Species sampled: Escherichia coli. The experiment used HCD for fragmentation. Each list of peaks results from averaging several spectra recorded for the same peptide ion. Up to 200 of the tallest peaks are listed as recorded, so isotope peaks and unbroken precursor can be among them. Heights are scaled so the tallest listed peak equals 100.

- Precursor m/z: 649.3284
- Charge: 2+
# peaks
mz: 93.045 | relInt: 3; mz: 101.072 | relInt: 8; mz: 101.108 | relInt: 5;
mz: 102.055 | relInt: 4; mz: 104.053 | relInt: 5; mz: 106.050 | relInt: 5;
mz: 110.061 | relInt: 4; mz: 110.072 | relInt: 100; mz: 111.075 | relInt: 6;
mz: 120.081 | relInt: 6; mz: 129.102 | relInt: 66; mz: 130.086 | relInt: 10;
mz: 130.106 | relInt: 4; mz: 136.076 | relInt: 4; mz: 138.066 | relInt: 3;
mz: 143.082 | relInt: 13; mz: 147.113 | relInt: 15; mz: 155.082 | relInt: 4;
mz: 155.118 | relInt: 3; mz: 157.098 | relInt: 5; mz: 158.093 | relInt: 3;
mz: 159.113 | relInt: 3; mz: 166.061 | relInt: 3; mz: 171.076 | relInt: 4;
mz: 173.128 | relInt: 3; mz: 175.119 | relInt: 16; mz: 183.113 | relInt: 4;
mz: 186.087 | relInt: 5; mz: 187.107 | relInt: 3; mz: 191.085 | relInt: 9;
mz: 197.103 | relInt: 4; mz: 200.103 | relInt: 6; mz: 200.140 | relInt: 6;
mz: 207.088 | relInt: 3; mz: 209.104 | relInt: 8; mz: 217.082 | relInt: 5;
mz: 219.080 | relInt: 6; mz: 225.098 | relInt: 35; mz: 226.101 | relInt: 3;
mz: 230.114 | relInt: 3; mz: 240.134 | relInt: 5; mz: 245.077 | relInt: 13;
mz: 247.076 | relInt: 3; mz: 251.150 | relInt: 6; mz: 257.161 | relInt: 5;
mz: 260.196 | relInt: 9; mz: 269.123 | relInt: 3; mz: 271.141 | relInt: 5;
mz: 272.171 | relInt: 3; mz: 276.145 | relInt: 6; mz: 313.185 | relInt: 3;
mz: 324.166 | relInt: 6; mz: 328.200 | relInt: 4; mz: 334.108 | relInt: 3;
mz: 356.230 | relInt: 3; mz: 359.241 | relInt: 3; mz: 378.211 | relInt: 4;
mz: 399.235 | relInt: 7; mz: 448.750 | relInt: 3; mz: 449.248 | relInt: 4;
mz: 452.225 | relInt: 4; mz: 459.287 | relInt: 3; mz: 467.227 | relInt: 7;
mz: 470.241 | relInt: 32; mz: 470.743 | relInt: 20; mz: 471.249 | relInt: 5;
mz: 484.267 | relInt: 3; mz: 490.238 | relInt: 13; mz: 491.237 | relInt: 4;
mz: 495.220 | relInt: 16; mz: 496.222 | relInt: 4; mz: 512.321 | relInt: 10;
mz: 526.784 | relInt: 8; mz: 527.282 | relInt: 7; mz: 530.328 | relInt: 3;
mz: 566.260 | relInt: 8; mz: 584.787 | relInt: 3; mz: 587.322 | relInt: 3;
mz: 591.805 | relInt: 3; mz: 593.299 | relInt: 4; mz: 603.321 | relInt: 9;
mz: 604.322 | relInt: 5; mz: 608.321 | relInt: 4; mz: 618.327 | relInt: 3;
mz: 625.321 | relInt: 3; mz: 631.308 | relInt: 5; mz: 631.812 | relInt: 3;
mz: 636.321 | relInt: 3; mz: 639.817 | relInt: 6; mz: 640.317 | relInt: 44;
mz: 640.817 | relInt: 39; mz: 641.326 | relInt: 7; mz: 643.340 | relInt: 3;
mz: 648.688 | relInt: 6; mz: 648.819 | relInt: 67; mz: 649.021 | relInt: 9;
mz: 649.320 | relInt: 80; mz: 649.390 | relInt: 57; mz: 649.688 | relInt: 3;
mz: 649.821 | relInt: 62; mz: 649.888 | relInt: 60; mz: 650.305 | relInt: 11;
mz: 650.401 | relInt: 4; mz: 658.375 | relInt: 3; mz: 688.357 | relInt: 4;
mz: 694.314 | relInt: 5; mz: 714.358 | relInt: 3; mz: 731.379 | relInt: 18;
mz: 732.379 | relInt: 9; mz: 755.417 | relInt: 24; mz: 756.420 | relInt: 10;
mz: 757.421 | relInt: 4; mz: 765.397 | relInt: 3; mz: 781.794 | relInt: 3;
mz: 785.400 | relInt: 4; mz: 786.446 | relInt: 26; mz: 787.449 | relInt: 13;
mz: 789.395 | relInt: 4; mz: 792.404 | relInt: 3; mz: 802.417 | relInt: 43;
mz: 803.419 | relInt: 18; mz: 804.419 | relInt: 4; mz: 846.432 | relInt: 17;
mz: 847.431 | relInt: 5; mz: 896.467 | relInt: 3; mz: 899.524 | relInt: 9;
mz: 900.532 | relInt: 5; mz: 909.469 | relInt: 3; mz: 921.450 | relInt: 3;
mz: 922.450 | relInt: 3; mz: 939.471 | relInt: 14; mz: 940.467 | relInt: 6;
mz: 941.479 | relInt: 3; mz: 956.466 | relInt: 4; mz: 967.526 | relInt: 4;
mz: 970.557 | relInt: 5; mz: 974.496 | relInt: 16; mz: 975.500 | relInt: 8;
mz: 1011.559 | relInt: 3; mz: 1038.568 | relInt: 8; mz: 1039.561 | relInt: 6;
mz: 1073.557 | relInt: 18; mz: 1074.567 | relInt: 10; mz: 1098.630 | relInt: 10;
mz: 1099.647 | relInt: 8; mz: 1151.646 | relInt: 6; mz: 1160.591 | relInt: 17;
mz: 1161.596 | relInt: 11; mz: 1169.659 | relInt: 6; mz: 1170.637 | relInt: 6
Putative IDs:
#1 HSVQGTAEELAR - 99%
PTMs: none
Calculated mass: 1296.6422 Da
Share of listed intensity explained: 34%
Protein: Alpha-galactosidase (melA, P06720)
Protein positions: 174-185
Taxon: Escherichia coli
Order not shown by the fragments: G5-T6, A7-E9, L10-A11
Assignments:
101.07  Imm-Q
102.06  Imm-E
110.07  Imm-H
111.08  Imm-H M+1
158.09  y1-NH3
175.12  y1
197.10  a2
207.09  b2-H2O
225.10  b2
226.10  b2 M+1
230.11  internal GTA
324.17  b3
359.24  y3
452.23  b4
640.32  precursor-H2O(2+)
640.82  precursor-H2O(2+) M+1
641.33  precursor-H2O(2+) M+2
649.32  precursor(2+)
649.82  precursor(2+) M+1
688.36  y6
846.43  y8
847.43  y8 M+1
974.50  y9
975.50  y9 M+1
1073.56  y10
1074.57  y10 M+1
1160.59  y11
1161.60  y11 M+1